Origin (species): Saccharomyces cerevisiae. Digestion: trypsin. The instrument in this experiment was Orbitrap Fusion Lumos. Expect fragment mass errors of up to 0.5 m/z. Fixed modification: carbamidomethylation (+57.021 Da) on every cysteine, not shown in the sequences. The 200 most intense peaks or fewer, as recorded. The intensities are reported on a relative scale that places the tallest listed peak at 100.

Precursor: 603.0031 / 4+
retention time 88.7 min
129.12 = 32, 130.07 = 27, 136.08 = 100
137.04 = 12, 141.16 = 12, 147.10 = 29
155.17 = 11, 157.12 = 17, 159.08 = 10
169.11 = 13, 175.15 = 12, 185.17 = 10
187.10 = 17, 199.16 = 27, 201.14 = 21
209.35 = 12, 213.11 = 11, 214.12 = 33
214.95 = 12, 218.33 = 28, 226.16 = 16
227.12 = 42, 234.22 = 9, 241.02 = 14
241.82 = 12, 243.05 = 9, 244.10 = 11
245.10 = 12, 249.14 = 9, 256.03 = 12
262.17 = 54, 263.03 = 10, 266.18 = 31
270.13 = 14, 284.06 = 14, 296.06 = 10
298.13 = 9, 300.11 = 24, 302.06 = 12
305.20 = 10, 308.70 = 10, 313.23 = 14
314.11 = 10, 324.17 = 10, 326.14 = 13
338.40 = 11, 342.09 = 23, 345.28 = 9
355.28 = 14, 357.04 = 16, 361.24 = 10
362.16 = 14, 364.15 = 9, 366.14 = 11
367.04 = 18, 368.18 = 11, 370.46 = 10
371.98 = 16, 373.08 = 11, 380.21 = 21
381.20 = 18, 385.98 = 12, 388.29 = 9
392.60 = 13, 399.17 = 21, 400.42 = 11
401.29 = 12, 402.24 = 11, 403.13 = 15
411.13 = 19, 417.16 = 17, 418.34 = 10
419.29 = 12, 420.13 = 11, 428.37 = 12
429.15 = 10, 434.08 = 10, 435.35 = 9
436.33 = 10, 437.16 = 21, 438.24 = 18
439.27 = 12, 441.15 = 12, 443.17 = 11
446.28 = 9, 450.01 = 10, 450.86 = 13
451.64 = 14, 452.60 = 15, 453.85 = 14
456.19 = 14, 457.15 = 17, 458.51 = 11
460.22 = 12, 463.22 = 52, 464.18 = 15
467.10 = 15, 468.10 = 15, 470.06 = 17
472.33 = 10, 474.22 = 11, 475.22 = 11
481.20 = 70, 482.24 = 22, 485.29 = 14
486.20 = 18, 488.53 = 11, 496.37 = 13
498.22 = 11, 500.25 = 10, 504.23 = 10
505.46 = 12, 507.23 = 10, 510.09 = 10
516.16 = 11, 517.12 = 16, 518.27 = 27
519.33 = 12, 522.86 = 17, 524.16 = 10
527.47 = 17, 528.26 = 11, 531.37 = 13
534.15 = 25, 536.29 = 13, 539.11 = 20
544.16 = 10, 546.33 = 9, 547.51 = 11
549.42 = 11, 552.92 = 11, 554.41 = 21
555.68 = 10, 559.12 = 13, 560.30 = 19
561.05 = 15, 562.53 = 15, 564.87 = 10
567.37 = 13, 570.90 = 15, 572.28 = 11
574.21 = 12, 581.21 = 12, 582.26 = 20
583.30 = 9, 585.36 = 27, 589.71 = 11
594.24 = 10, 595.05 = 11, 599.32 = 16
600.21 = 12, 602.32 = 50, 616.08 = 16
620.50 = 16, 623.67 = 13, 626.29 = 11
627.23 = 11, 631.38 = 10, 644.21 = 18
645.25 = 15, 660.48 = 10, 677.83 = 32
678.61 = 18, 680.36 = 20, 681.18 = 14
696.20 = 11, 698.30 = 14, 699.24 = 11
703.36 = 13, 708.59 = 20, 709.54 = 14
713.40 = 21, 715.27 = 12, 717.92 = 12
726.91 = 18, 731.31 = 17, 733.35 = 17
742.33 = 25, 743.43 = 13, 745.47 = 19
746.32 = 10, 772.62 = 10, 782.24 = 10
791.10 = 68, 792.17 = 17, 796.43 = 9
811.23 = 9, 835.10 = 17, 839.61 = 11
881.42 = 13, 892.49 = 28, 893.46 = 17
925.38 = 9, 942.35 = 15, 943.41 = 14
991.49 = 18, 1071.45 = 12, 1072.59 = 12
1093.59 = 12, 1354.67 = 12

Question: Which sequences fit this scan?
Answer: HQNTYSPEDS[+79.9663]VEFDRFDDK (very strong, 98%)

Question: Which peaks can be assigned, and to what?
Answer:
| m/z | ion |
|---|---|
| 129.12 | y1-H2O |
| 136.08 | immonium Y |
| 147.10 | y1 |
| 262.17 | y2 |
| 266.18 | b2 |
| 380.21 | b3 |
| 463.22 | b4-H2O |
| 464.18 | b4-H2O 13C |
| 481.20 | b4 |
| 482.24 | b4 13C |
| 524.16 | y4 |
| 644.21 | b5 |
| 680.36 | y5 |
| 726.91 | y11^2+ |
| 731.31 | b6 |
| 791.10 | y13-H3PO4^2+ or y12^2+ |
| 942.35 | y7 |
| 1071.45 | y8 |

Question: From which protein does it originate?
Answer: Putative uncharacterized protein YBR285W (YBR285W, P38354), residues 108 to 126.

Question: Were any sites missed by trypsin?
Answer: Yes, 1; the enzyme did not cut after R15.